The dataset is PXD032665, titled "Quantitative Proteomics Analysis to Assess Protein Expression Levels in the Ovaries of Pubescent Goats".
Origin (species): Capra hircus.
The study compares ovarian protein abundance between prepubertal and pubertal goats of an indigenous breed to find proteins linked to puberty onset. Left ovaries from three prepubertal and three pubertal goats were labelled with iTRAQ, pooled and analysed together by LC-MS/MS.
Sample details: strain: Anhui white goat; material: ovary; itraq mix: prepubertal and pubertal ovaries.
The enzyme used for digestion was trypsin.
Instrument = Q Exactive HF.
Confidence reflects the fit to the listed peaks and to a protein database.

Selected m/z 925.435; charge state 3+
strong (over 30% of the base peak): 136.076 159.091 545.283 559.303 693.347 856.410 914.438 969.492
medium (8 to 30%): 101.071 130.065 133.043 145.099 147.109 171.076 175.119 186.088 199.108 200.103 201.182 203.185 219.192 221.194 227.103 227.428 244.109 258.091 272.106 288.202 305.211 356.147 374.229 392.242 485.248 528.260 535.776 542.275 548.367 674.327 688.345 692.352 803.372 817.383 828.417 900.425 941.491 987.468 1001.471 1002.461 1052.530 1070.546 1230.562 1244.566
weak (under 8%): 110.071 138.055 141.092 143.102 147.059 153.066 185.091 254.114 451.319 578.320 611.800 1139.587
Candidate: [+304.2054]-SWDYLTC[+57.0215]TAQGWSPEEPC[+71.0371]LR
Confidence in the match: moderate, 75%
Measured neutral mass: 2773.283 Da
Fragment matches: y1 175.119 | y2 288.202 | y4 559.303 | y5 688.345 | y6 817.383 | y7 914.438 | y8 1001.471 | y10 1244.566 | b1 392.242 | b2 578.320 | b3 693.347 | b4 856.410 | b5 969.492 | b6 1070.546 | b7 1230.562 | y4-NH3 542.275 | b6-H2O 1052.530 | a4 828.417 | int(SP) 185.091 | int(QG) 186.088 | int(PE-CO) 199.108 | int(AQ) 200.103 | int(PE) 227.103 | int(GW) 244.109 | int(PC[+71.0371]) 272.106 | int(PEE) 356.147 | immonium Q 101.071 | immonium C(cam) 133.043 | immonium Y 136.076 | immonium W 159.091 | cleaved tag 305.211